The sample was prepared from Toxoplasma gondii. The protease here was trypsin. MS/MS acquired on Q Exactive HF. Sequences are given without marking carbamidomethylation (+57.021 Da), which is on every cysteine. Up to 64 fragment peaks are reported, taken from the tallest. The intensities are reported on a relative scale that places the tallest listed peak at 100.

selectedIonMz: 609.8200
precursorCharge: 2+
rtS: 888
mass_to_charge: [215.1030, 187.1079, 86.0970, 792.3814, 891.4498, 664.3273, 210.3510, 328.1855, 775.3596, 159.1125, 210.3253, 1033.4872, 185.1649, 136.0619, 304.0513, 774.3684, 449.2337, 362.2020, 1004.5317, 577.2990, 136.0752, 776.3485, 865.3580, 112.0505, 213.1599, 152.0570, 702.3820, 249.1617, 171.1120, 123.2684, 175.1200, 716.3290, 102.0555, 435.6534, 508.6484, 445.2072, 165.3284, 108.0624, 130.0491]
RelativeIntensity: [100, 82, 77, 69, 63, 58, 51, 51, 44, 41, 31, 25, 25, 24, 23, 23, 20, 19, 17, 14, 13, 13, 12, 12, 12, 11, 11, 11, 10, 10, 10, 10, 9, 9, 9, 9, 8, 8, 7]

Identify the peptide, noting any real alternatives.
DVIVQSQSGTGK - near certain

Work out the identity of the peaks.
imm. L/I: 86.0970
int. VI-28: 185.1649
a2: 187.1079
int. VI: 213.1599
b2: 215.1030
b3: 328.1855
y4: 362.2020
y5: 449.2337
y7: 664.3273
y8-18: 774.3684
y8-17: 775.3596
y8: 792.3814
y9: 891.4498
y10: 1004.5317